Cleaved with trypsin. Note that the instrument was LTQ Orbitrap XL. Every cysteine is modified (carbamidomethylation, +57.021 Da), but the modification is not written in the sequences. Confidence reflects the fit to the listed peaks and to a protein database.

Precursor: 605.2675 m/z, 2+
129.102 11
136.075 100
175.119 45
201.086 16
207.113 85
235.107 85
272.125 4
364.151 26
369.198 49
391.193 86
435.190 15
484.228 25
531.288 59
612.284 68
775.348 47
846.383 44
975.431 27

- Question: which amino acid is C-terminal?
  R, that is, arginine.

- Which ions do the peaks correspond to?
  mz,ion
175.119,y1
369.198,y3
484.228,y4
612.284,y6
775.348,y7
846.383,y8
975.431,y9
235.107,b2
364.151,b3
435.190,b4
207.113,a2
201.086,internal AE
272.125,internal AEA
136.075,Y immonium

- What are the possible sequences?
  YAEAYGAN(+0.98)GHR
Probability: 99%

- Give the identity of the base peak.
  m/z 136.075 = Y immonium; the immonium ion of tyrosine.

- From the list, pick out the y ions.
  y1, y3, y4, y6, y7, y8 and y9.